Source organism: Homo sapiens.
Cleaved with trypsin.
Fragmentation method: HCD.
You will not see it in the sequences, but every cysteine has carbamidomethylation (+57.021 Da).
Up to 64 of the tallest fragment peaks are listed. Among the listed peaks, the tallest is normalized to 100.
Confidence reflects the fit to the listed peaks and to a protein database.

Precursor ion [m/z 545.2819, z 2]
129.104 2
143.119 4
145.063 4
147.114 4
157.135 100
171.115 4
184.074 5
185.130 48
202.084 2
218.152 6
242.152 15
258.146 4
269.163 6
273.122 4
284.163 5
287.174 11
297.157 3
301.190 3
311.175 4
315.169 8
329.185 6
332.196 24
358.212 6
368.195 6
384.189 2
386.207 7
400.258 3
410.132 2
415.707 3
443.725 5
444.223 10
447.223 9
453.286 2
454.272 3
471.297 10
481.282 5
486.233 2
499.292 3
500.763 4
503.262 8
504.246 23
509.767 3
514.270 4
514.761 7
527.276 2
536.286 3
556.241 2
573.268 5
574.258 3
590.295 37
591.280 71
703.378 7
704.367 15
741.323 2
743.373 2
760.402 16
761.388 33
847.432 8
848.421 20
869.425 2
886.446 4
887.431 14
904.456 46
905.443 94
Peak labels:
147.114: y1
218.152: y2
332.196: y3
447.223: y4
504.246: y5
591.280: y6
704.367: y7
761.388: y8
848.421: y9
905.443: y10
509.767: y11++
185.130: b2
242.152: b3
329.185: b4
386.207: b5
499.292: b6
129.104: y1-H2O
315.169: y3-NH3
573.268: y6-H2O
743.373: y8-H2O
415.707: y9-H2O++
887.431: y10-H2O
444.223: y10-H2O++
500.763: y11-H2O++
311.175: b4-H2O
368.195: b5-H2O
481.282: b6-H2O
157.135: a2
301.190: a4
358.212: a5
471.297: a6
536.286: prec-H2O++
143.119: internal LG-CO
145.063: internal GS
171.115: internal LG
184.074: internal GSG-H2O
202.084: internal GSG
258.146: internal LGS
Likeliest peptide: ALGSGISGN[Deamidated]NAK
Match confidence: near certain
Alternatives: none
PTMs: deamidation on N9; Elemental formula: C44H76N14O18; Explained intensity: 75%; Residues whose order the peaks leave open: none